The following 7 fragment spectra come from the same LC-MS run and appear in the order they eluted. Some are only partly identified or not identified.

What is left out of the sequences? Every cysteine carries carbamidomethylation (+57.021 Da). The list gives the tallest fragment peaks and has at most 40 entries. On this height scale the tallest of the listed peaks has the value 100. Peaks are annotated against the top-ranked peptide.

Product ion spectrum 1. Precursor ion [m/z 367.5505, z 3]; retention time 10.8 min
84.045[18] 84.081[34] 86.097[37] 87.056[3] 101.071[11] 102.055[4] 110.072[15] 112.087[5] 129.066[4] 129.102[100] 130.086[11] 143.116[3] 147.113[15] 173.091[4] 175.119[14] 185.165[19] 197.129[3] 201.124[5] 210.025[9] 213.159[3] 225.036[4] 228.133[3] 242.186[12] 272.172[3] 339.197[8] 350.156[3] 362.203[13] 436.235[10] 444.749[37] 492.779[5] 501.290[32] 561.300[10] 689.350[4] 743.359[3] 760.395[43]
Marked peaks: 147.113 -> y1 +K, 362.203 -> y3 +SQ, 561.300 -> y5 +AQ, 760.395 -> y7 +AQ, 444.749 -> y8 2+ +K, 501.290 -> y9 2+ +L, 213.159 -> b2 +VL, 129.102 -> y1-H2O, 130.086 -> y1-NH3, 173.091 -> y3-NH3 2+, 436.235 -> y8-NH3 2+, 492.779 -> y9-NH3 2+, 185.165 -> a2, 242.186 -> int. LK, 84.045 -> Imm-Q-NH3, 84.081 -> Imm-K-NH3, 86.097 -> Imm-L/I, 101.071 -> Imm-Q
Best match: VLKAQAQSQK (strong)
Observed mass: 1099.630 Da | Order not shown by the fragments: A4-Q5, A6-Q7, S8-Q9

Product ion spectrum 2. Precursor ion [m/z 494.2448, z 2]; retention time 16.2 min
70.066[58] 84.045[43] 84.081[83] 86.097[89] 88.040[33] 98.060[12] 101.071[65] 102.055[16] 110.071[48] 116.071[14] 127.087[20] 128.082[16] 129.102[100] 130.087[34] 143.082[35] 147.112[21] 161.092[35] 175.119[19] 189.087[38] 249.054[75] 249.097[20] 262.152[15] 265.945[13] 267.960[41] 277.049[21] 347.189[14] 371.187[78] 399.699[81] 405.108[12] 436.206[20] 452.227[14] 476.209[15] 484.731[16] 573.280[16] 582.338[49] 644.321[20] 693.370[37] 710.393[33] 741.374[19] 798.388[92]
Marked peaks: none
Best match: not identified
Observed mass: 986.475 Da

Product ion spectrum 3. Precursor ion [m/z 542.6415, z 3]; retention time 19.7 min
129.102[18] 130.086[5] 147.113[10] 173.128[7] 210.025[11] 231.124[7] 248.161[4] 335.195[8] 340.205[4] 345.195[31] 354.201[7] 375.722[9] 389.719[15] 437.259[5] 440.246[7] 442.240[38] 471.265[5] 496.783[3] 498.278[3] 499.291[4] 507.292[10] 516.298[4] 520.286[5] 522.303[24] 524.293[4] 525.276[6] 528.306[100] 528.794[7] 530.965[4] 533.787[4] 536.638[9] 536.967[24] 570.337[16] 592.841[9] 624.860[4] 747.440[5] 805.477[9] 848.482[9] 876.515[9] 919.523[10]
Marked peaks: none
Best match: unknown
Observed mass: 1624.903 Da

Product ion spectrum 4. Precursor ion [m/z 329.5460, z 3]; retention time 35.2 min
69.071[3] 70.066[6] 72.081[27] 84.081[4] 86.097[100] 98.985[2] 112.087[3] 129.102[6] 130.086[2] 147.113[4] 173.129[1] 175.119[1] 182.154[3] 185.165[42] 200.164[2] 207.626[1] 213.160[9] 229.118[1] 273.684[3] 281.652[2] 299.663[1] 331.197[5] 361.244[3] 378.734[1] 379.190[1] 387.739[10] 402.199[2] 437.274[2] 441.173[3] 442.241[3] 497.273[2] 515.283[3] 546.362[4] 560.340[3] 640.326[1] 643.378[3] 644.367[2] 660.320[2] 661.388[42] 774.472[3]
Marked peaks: 147.113 -> y1 +K, 661.388 -> y5, 331.197 -> y5 2+, 774.472 -> y6 +I, 387.739 -> y6 2+, 437.274 -> y7 2+ +V, 213.160 -> b2 +LV, 129.102 -> y1-H2O, 130.086 -> y1-NH3, 515.283 -> y4-H2O, 643.378 -> y5-H2O, 644.367 -> y5-NH3, 378.734 -> y6-H2O 2+, 185.165 -> a2, 72.081 -> Imm-V, 84.081 -> Imm-K-NH3, 86.097 -> Imm-L/I
Best match: LVIKEKEK (moderate)
Observed mass: 985.616 Da

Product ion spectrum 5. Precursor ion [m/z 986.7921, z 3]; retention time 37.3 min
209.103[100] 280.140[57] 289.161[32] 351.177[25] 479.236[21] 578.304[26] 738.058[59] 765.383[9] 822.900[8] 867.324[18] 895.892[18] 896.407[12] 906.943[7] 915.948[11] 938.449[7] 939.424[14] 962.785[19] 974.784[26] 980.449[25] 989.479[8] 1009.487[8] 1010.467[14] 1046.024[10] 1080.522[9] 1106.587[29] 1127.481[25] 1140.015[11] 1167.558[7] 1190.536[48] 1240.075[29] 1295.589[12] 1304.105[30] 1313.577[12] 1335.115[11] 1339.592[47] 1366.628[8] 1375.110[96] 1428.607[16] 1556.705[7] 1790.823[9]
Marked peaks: none
Best match: unknown
Observed mass: 2957.354 Da
Some peaks fit a peptide that may have been co-isolated: AHAAQVTCVAASPHKDSVFLSCSEDNR [z=3] - 209.103 -> b2, 280.140 -> b3, 289.161 -> y2, 351.177 -> b4, 479.236 -> b5, 578.304 -> b6, 867.324 -> y7, 938.449 -> b9, 1009.487 -> b10, 1080.522 -> b11, 1127.481 -> y9, 1167.558 -> b12, 1313.577 -> y11, 1428.607 -> y12, 1556.705 -> y13, 1790.823 -> y15

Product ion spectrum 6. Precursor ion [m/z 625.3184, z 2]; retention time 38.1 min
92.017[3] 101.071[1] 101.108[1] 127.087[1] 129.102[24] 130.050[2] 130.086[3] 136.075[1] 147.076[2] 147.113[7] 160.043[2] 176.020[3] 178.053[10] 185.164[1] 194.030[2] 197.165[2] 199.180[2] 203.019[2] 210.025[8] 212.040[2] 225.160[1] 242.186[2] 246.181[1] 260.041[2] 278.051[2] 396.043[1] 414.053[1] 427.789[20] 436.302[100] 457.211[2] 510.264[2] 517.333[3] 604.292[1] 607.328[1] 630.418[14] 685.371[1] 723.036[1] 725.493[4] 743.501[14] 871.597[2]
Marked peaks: none
Best match: no confident match
Observed mass: 1248.622 Da

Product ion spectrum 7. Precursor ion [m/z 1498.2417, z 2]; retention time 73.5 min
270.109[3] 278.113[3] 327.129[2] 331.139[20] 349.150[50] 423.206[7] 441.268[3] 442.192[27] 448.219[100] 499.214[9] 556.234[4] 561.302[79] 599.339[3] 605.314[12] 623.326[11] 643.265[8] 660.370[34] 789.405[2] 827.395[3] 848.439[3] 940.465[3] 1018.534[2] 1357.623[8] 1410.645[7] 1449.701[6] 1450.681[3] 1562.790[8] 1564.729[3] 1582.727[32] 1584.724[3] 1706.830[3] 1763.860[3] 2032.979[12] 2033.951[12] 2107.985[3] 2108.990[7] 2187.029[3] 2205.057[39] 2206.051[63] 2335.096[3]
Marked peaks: none
Best match: none found
Observed mass: 2994.469 Da

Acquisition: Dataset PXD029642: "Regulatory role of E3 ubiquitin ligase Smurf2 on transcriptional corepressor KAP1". The sample was sourced from Homo sapiens. The study asks how the E3 ubiquitin ligase SMURF2 binds, ubiquitinates and regulates the transcriptional corepressor KAP1. FLAG-KAP1 was co-expressed in HEK293T cells with wild-type SMURF2, catalytically inactive SMURF2 (CG) or an empty MYC vector. FLAG-KAP1 complexes were immunoprecipitated and analysed by mass spectrometry to define the KAP1 interactome and its ubiquitination. Recorded for this sample: strain: HEK293T; material: cells; genotype: FLAG-KAP1 overexpression. Enzyme: trypsin. The measurements used Q Exactive as the mass spectrometer and HCD for fragmentation.